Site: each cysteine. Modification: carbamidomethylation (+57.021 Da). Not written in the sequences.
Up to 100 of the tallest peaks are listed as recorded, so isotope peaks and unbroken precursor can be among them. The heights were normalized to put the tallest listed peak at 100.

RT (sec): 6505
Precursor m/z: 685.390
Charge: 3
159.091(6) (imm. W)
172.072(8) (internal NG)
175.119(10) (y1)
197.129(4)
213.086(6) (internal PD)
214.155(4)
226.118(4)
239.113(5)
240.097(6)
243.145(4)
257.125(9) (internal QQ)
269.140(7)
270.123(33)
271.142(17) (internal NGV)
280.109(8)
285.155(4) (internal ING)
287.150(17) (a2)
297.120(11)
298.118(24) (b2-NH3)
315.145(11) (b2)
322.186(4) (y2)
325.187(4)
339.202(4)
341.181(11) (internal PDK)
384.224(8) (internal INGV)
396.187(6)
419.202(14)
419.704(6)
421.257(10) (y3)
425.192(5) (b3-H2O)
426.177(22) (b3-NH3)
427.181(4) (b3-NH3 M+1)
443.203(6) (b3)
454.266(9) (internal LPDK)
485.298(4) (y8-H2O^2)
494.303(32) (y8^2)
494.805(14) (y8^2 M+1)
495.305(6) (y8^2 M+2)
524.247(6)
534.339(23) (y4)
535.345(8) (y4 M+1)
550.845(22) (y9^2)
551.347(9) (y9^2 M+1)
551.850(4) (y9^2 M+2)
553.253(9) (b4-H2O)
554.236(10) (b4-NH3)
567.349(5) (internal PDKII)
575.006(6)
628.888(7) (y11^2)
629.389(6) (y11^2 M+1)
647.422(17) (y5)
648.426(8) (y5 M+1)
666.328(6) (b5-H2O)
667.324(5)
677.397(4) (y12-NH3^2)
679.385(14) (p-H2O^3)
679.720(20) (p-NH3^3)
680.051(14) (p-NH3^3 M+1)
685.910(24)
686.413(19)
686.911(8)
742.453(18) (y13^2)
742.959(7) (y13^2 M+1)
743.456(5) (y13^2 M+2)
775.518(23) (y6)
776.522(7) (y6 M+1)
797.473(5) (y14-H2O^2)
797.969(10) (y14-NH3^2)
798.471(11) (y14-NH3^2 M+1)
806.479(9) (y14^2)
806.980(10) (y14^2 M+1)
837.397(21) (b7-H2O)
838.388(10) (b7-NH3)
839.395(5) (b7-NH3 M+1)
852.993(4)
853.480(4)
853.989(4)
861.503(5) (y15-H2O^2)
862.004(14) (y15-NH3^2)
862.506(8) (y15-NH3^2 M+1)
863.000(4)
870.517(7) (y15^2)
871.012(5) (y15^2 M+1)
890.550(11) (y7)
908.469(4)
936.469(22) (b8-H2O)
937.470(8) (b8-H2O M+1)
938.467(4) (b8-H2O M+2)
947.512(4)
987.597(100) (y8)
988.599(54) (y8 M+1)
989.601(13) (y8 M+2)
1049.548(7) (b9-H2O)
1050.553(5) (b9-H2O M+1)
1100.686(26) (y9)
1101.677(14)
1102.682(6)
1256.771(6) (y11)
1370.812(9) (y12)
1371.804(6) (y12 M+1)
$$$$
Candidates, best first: {"QWQQINGVLPDKIIVFR": "99%"}
Chemical formula: C96H152N26O24; Monoisotopic mass: 2053.1473 Da; Explained intensity: 79%; Cleavages seen: 14 of 16; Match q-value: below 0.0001; Precursor neutral mass: 2053.148 Da; Order not shown by the fragments: Q1-W2, G7-V8

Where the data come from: Organism of origin: Nematostella vectensis. Digestion was done with trypsin. Data were collected with HCD fragmentation on Q Exactive.